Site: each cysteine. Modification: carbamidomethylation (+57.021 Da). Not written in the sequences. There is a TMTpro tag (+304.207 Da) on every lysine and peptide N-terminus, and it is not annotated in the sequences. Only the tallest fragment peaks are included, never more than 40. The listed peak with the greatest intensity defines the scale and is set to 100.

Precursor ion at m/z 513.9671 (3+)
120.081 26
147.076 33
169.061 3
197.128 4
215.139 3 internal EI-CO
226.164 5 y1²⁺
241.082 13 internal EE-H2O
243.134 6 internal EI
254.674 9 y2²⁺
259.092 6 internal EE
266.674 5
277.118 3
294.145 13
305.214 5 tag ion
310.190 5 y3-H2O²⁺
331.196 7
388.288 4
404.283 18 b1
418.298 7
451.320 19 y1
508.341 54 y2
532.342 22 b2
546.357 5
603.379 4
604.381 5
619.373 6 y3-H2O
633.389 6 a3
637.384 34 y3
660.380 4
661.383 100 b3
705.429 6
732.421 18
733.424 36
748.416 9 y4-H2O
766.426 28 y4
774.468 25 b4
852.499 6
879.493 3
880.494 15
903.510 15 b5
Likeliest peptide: VQEIEEGK
Posterior probability: 99%
Modifications: only the fixed ones | Molecular formula: C55[13C]14H116N12[15N]4O22 | Precursor mass error: -0.4 ppm | Explained intensity: 65% | Bonds covered: 7 of 7 | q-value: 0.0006 | Protein: Nesprin-1 (Syne1, Q6ZWR6) | Protein positions: 5415-5422 | Species: Mus musculus | Order not shown by the fragments: none

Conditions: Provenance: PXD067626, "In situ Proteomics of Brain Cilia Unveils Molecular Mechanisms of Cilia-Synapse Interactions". Sample organism: Mus musculus. For digestion, trypsin was used. Fragmentation type: HCD.